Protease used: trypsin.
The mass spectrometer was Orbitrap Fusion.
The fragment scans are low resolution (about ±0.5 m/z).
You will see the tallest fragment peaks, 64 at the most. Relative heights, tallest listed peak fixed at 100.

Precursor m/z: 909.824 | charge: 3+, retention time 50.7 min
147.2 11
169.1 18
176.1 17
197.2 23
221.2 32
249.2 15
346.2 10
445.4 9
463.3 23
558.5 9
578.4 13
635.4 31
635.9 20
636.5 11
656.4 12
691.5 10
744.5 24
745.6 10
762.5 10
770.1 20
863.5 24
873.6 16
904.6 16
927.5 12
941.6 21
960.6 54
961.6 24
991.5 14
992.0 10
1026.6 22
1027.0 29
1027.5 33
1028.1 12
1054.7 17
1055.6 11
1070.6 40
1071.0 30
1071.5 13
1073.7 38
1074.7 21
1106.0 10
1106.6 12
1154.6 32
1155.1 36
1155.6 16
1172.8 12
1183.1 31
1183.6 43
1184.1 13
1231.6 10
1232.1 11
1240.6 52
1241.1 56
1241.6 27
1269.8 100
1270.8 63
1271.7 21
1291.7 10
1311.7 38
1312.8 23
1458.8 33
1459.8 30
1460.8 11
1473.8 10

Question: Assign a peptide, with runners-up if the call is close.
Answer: KLDELGVDAIEAGFPVISEGELQAVK
Est. probability: 0.99
Runners-up: none in contention

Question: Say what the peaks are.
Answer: 147.2 y1 +K, 445.4 y4 +QAV, 558.5 y5 +L, 744.5 y7 +GE, 873.6 y8 +E, 960.6 y9 +S, 1073.7 y10 +I, 1172.8 y11 +V, 1269.8 y12 +P, 635.4 y12(2+), 1473.8 y14 +GF, 941.6 b9, 1054.7 b10 +I, 1183.6 b11 +E, 1311.7 b13 +AG, 1458.8 b14 +F, 656.4 b6 or b13(2+), 745.6 y7 M+1, 961.6 y9 M+1, 1074.7 y10 M+1, 1270.8 y12 M+1, 1312.8 b13 M+1, 1459.8 b14 M+1

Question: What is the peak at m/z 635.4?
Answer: The annotation at m/z 635.4 is y12(2+), which stands for the last 12 residues (PVISEGELQAVK), charge 2+.